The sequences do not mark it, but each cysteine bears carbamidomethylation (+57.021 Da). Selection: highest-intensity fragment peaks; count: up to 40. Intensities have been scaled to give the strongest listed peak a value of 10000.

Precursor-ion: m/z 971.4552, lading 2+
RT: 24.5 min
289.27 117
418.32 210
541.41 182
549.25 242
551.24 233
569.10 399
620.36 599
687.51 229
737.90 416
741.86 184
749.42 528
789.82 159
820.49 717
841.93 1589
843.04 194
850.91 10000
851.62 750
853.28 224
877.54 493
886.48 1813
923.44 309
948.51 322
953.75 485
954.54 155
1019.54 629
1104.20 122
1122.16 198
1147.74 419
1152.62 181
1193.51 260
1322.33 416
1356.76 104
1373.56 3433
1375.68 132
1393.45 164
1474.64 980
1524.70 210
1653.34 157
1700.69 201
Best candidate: GLAPETPEQAQAEAMENR (99%)
Matched intensity: 87%
Precursor neutral mass: 1940.896 Da
Residues whose order the peaks leave open: G1-L2, P4-E5, P7-E8, N17-R18
Fragment assignments: y15++ (850.91); y12 (1373.56); y16++ (886.48); y15-H2O++ (841.93); y13 (1474.64); y7 (820.49); y9 (1019.54); y5 (620.36); y6 (749.42); y16-H2O++ (877.54); y10 (1147.74); y13++ (737.90); b6 (569.10); y8 (948.51); b9 (923.44); b12 (1193.51); y4 (549.25); b6-H2O (551.24); y12++ (687.51); b15 (1524.70); y3 (418.32); y15 (1700.69); b14-H2O (1375.68); y2 (289.27)

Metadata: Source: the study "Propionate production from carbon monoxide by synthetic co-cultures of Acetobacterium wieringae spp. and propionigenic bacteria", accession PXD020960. Species in the dataset: Acetobacterium wieringae and Anaerotignum neopropionicum DSM 3847. The sample: strain: Acetobacterium wieringae strain JM + Anaerotignum neopropionicum DSM 3847; material: cell pellet; treatment: carbon monoxide with 20 mM acetate; medium: basal medium with 1 mM formate, 0.1 g/L yeast extract, 20 mM acetate, CO/N2/CO2 (50:30:20) headspace; time: day 4; extract: SDS lysate, in-gel trypsin digest; fraction: gel slice 1. Protein digestion was performed with trypsin. Recorded with CID fragmentation (instrument: LTQ Orbitrap). Expect fragment mass errors of up to 0.5 m/z.